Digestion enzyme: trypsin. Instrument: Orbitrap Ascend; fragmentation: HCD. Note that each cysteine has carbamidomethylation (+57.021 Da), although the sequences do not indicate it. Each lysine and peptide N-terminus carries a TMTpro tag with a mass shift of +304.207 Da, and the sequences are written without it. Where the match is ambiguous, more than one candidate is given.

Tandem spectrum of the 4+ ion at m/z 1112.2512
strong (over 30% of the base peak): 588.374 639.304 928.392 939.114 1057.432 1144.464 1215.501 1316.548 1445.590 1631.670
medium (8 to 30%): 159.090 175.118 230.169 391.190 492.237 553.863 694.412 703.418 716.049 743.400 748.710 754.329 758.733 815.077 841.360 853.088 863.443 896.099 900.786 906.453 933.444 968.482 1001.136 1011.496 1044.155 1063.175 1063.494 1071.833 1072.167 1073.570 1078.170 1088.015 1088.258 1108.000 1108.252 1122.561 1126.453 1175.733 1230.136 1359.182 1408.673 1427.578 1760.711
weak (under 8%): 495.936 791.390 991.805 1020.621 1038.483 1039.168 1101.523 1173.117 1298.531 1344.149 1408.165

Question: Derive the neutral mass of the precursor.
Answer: 4444.976 Da, which is the difference m/z − 1.00728 multiplied by 4.

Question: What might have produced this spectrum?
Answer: RAAAKS(ph)PDLSNQNSDQANEEWETASESSDFTSER
Estimated confidence: secure, 99%

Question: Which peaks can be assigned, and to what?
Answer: 159.090: imm W; 175.118: y1; 391.190: y3; 492.237: y4; 495.936: b8^3; 553.863: b5^2; 588.374: b6-H3PO4^2; 639.304: y5; 694.412: b8-H3PO4^2; 743.400: b8^2; 748.710: b15^3; 754.329: y6; 791.390: b16^3; 815.077: b17^3; 841.360: y7; 853.088: b18^3; 896.099: b19^3; 928.392: y8; 939.114: b20^3; 1001.136: b21^3; 1044.155: b22^3; 1057.432: y9; 1073.570: b15-H3PO4^2; 1101.523: b24^3; 1108.000: parent-NH3^4; 1108.252: parent-NH3^4 13C; 1122.561: b15^2; 1126.453: y10-H2O; 1144.464: y10; 1173.117: b17-H3PO4^2; 1175.733: b6-H3PO4; 1215.501: y11; 1230.136: b18-H3PO4^2; 1298.531: y12-H2O; 1316.548: y12; 1359.182: b20-H3PO4^2; 1408.165: b20^2; 1408.673: b20^2 13C; 1427.578: y13-H2O; 1445.590: y13; 1631.670: y14; 1760.711: y15

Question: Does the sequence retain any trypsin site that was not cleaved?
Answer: 2, located after R1 and K5.